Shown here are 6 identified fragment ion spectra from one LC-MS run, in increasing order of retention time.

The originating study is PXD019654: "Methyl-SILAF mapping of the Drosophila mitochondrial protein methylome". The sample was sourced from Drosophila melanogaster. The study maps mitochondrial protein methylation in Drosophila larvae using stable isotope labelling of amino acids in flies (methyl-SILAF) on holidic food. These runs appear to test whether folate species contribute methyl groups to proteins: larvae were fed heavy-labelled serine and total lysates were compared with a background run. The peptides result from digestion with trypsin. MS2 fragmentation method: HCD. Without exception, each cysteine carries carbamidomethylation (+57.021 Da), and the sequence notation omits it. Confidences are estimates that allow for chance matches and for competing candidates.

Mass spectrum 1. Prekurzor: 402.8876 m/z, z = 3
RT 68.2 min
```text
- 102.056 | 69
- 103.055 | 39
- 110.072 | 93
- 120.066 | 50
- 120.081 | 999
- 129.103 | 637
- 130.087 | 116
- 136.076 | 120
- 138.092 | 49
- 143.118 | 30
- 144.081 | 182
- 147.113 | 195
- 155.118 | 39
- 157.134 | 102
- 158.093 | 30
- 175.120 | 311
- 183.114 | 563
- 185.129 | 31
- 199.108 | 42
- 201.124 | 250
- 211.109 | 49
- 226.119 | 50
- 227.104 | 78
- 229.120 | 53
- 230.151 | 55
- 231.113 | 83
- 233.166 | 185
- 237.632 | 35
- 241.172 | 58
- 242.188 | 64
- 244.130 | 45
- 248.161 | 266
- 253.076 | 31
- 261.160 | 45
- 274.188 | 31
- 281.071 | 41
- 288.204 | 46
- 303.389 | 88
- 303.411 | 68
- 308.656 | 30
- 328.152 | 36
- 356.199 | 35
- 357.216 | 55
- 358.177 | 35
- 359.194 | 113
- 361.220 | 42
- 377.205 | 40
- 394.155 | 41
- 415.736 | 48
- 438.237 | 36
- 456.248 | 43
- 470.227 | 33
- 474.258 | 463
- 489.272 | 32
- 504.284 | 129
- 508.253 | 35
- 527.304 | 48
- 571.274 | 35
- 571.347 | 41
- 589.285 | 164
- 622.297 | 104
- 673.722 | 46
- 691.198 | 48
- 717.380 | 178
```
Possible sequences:
1. DIFEPKVETK via the M+1 peak, probability 0.99
Calculated monoisotopic mass: 1204.6340 Da; Explained intensity: 42%
Fragment assignments:
147.113,y1
248.161,y2
377.205,y3
415.736,y7++
489.272,y8++
229.120,b2
129.103,y1-H2O
130.087,y1-NH3
230.151,y2-H2O
359.194,y3-H2O
211.109,b2-H2O
358.177,b3-H2O
201.124,a2
357.216,internal KVE
102.056,immonium E
120.081,immonium F

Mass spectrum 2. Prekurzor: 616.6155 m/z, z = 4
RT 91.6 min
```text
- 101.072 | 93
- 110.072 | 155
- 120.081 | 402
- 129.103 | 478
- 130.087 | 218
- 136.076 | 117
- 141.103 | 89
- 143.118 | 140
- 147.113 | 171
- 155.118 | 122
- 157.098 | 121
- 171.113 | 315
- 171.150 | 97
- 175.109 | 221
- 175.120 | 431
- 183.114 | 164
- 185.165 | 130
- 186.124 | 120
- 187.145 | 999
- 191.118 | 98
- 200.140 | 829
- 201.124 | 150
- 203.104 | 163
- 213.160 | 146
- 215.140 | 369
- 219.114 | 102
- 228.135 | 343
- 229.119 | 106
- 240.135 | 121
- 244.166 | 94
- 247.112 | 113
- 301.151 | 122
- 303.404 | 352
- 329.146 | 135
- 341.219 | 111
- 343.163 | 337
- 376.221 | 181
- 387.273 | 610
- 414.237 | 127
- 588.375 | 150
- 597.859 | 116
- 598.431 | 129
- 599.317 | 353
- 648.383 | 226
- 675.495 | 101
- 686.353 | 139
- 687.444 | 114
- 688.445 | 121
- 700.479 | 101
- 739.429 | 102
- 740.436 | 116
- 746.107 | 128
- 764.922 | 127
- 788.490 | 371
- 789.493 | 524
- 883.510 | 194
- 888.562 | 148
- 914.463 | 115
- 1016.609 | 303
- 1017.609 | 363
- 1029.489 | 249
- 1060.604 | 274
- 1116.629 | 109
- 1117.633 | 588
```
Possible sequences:
1. NILVEKDKNITLIGINRPQQR via the M+1 peak, probability 0.90
Calculated monoisotopic mass: 2461.4129 Da; Explained intensity: 18%
Fragment assignments:
175.120,y1
597.859,y10++
648.383,y11++
883.510,y15++
228.135,b2
341.219,b3
1016.609,b18++
200.140,a2
101.072,immonium Q

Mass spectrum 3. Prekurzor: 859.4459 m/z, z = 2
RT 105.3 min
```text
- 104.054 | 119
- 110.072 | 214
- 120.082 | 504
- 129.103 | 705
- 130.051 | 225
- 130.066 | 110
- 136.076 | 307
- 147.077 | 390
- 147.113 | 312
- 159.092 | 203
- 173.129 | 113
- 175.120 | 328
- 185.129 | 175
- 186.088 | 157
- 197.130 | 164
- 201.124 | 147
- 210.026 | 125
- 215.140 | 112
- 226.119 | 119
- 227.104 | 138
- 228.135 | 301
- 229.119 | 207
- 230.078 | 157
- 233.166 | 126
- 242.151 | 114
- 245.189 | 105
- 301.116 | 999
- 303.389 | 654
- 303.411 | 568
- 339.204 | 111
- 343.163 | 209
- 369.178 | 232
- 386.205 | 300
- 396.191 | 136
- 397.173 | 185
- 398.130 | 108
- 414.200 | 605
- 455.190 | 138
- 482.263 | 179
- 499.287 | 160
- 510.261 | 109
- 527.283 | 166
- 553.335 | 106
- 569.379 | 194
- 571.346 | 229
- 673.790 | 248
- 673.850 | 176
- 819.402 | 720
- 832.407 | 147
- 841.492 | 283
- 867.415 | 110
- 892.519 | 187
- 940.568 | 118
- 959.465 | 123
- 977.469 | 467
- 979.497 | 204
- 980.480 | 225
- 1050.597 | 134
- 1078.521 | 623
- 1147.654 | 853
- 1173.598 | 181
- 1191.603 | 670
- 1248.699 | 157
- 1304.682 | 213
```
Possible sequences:
1. ANDLILTGTPNGADAFK, probability 0.99
Calculated monoisotopic mass: 1716.8683 Da; Error: +5.2 ppm; Explained intensity: 45%
Fragment assignments:
147.113,y1
819.402,y8
977.469,y10
1078.521,y11
1191.603,y12
1304.682,y13
186.088,b2
301.116,b3
414.200,b4
527.283,b5
129.103,y1-H2O
959.465,y10-H2O
1173.598,y12-H2O
396.191,b4-H2O
397.173,b4-NH3
510.261,b5-NH3
386.205,a4
499.287,a5
343.163,internal NDL
455.190,internal PNGAD
120.082,immonium F

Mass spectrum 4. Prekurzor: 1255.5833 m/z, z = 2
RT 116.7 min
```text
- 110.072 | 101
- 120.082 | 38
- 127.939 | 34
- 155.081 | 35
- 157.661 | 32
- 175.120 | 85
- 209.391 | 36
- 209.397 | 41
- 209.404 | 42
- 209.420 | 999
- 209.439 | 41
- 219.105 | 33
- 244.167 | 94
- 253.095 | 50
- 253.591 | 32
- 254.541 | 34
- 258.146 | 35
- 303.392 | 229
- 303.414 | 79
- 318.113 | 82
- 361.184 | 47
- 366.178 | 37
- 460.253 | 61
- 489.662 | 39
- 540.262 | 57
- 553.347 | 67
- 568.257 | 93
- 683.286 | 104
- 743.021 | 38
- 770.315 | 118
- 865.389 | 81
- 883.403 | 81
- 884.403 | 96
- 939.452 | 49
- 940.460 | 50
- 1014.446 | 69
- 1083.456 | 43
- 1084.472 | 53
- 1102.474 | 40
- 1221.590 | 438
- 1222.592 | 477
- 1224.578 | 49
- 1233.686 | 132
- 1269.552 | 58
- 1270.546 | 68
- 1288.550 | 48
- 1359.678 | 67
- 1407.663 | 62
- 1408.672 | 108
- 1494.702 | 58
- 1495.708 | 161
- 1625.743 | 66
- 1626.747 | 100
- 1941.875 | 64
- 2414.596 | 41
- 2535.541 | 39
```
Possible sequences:
1. MADLHDSIMSWPGQYSTQVGER via the M+2 peak, probability 0.99
Calculated monoisotopic mass: 2507.1209 Da; Explained intensity: 53%
Fragment assignments:
175.120,y1
361.184,y3
460.253,y4
939.452,y8
1221.590,y11
1407.663,y12
1494.702,y13
1625.743,y14
318.113,b3
568.257,b5
683.286,b6
770.315,b7
883.403,b8
1014.446,b9
865.389,b8-H2O
1083.456,b10-H2O
1269.552,b11-H2O
540.262,a5
366.178,internal DLH
110.072,immonium H
884.403,b8 M+1
940.460,y8 M+1
1222.592,y11 M+1
1270.546,b11-H2O M+1
1408.672,y12 M+1
1495.708,y13 M+1
1626.747,y14 M+1

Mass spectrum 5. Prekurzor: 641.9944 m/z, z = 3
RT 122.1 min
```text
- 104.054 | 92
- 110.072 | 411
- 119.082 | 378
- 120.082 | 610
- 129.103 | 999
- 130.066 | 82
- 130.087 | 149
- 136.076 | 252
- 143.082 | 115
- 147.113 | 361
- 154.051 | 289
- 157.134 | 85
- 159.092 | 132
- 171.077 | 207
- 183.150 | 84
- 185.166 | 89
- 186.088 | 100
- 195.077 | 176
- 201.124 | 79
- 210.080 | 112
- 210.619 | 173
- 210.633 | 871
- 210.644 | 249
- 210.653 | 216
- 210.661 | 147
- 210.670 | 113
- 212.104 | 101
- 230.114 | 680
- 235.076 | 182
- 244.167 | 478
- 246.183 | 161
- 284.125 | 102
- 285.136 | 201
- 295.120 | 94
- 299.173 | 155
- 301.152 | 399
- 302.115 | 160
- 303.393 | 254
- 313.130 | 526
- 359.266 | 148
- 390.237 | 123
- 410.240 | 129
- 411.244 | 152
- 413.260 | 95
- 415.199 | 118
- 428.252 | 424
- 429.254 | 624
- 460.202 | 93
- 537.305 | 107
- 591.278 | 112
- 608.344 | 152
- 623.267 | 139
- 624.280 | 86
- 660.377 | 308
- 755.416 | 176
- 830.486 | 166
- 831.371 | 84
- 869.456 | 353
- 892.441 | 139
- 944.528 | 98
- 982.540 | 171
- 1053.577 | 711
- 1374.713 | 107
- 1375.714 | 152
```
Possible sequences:
1. SM[Oxidation]NAKPGEFNGLWDIVK via the M+2 peak, probability 0.98
Calculated monoisotopic mass: 1920.9404 Da; Explained intensity: 26%
Fragment assignments:
147.113,y1
246.183,y2
359.266,y3
660.377,y5
830.486,y7
944.528,y8
1374.713,y12
235.076,b2
831.371,b8
129.103,y1-H2O
130.087,y1-NH3
171.077,b2-CH4SO
104.054,immonium M
120.082,immonium F
159.092,immonium W
1375.714,y12 M+1

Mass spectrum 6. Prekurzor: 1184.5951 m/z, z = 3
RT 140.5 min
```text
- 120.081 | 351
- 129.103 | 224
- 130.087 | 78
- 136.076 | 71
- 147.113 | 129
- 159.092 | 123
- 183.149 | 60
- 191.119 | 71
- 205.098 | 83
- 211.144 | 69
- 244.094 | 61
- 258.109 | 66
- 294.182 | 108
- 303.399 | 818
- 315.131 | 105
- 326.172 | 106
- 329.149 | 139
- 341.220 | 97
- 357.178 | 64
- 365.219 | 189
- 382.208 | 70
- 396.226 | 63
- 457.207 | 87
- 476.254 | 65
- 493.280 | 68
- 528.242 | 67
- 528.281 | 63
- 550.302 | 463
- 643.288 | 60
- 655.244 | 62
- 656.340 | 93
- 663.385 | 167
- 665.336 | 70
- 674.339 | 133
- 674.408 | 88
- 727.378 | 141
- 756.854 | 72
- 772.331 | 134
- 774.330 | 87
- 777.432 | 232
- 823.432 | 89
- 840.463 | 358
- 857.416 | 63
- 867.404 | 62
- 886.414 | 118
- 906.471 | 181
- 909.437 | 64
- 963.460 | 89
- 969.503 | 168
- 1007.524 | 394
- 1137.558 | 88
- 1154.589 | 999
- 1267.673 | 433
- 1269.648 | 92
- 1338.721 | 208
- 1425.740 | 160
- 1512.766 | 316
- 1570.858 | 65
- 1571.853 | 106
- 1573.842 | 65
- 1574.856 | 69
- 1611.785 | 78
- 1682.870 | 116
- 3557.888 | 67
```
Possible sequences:
1. AKNVDQAIEWNNEVEQGLSSAIFTENIGQAFK via the M+1 peak, probability 0.99
Calculated monoisotopic mass: 3549.7376 Da; Explained intensity: 69%
Fragment assignments:
147.113,y1
294.182,y2
365.219,y3
493.280,y4
550.302,y5
663.385,y6
777.432,y7
906.471,y8
1007.524,y9
1154.589,y10
1267.673,y11
1338.721,y12
1425.740,y13
1512.766,y14
1682.870,y16
528.281,b5
656.340,b6
727.378,b7
840.463,b8
969.503,b9
756.854,b13++
1611.785,b14
963.460,b17++
129.103,y1-H2O
130.087,y1-NH3
476.254,y4-NH3
396.226,b4-NH3
823.432,b8-NH3
244.094,internal DQ
258.109,internal EQ
315.131,internal DQA
329.149,internal NVD
357.178,internal VEQ
457.207,internal NVDQ
120.081,immonium F
159.092,immonium W